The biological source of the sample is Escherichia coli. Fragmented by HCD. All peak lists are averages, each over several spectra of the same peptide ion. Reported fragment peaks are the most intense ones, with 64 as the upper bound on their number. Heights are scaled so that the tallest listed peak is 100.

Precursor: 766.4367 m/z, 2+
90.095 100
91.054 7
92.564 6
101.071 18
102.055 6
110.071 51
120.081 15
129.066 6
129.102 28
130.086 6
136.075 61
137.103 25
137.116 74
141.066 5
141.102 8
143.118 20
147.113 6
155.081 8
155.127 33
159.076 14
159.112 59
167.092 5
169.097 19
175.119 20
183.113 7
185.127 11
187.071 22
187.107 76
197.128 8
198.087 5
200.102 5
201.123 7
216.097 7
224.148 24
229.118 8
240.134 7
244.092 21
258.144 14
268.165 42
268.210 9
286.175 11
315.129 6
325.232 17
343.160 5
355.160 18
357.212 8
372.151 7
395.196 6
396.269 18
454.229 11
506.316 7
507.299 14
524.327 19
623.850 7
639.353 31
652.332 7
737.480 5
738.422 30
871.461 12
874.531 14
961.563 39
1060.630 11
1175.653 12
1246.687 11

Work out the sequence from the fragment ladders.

Precursor m/z = 766.4367, charge = 2+, neutral mass = 1530.859 Da.

y ions in order from the C-terminus, measured from water plus a proton (19.018):
y1 155.127: +136.109 = K(+8.01)
y2 268.210: +113.083 = L/I
y3 325.232: +57.022 = G
y4 396.269: +71.037 = A
y5 524.327: +128.058 = Q
y6 639.353: +115.026 = D
y7 738.422: +99.069 = V
y8 874.531: +136.109 = K(+8.01)
y9 961.563: +87.032 = S
y10 1060.630: +99.067 = V
y11 1175.653: +115.023 = D
y12 1246.687: +71.034 = A
Delta (MH+ - last y): 285.18 = a gap that this step does not resolve

The b series is read from the N-terminus and starts from a proton (1.007):
b2 187.107: +186.100 = a gap that could be S + V
b3 286.175: +99.068 = V
b4 357.212: +71.037 = A

What the steps support is <gap 186.100>VADVSK(+8)VDQAGLK(+8); they leave the rest open. I and L are not distinguished.

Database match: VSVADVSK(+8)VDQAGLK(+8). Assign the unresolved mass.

186.100 = VS (calculated 186.100)
Whole peptide: calculated 1530.859 Da, measured 1530.859.

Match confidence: almost certain
Matched peaks: b2+ at 187.107 | y1-H2O+ at 137.116 | a2+ at 159.112 | b3-H2O+ at 268.165 | y9+ at 961.563 | y1+ at 155.127 | y6+ at 639.353 | y7+ at 738.422 | SK(+8) internal at 224.148 | AD internal at 187.071 | DQ internal at 244.092 | y5+ at 524.327 | b2-H2O+ at 169.097 | y4+ at 396.269 | imm Q at 101.071 | y3+ at 325.232 | y5-NH3+ at 507.299 | SVA internal at 258.144 | y8+ at 874.531 | AD-CO internal at 159.076 | y11+ at 1175.653 | b5-H2O+ at 454.229 | y10+ at 1060.630 | y12+ at 1246.687 | b3+ at 286.175 | y2+ at 268.210 | b4+ at 357.212 | DQAG internal at 372.151 | SVA-H2O internal at 240.134 | DQ-CO internal at 216.097 | y12++ at 623.850 | DQA internal at 315.129 | AG internal at 129.066 | QA internal at 200.102 | VDQ internal at 343.160